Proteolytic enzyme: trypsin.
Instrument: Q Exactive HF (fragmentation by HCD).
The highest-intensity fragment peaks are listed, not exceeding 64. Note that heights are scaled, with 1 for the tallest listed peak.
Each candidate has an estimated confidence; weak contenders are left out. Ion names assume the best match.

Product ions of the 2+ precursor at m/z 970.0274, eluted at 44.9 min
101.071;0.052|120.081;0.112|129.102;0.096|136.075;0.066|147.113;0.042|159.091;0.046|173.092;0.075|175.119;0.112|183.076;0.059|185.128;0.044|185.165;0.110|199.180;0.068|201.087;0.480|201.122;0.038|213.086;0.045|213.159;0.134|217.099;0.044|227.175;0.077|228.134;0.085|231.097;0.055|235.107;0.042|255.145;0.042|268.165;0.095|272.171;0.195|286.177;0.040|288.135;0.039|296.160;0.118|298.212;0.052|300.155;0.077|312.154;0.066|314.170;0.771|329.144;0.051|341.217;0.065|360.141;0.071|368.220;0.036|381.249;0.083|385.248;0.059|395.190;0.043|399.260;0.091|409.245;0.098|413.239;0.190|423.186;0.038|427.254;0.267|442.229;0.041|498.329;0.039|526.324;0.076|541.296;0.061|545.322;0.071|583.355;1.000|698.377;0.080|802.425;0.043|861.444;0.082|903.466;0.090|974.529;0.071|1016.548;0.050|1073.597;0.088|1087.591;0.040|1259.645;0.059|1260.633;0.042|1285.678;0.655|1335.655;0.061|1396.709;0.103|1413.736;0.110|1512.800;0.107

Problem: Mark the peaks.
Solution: y1 at 175.119 | y2 at 272.171 | y5 at 583.355 | y6 at 698.377 | y7 at 861.444 | y8 at 974.529 | y9 at 1073.597 | y11 at 1285.678 | y12 at 1413.736 | y13 at 1512.800 | b2 at 201.087 | b3 at 314.170 | b4 at 427.254 | b5 at 526.324 | y2-NH3 at 255.145 | y12-NH3 at 1396.709 | b2-H2O at 183.076 | b3-H2O at 296.160 | b4-H2O at 409.245 | a2 at 173.092 | a3 at 286.177 | a4 at 399.260 | a5 at 498.329 | AI internal at 185.128 | IV-CO internal at 185.165 | II-CO internal at 199.180 | PD internal at 213.086 | IV internal at 213.159 | II internal at 227.175 | VQ internal at 228.134 | AII internal at 298.212 | PDV internal at 312.154 | IVQ internal at 341.217 | Imm-Q at 101.071 | Imm-Y at 136.075

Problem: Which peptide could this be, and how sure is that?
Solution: EAIIVQPDVIYDPTLPR
Est. probability: 99%
Other possibilities: nothing close

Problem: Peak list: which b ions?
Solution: b2, b3, b4 and b5.

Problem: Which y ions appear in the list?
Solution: y1, y2, y5, y6, y7, y8, y9, y11, y12 and y13.

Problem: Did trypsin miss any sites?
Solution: The peptide contains none.

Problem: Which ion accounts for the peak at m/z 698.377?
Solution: The peak at m/z 698.377 belongs to y6, i.e. the last 6 residues (DPTLPR), charge 1+.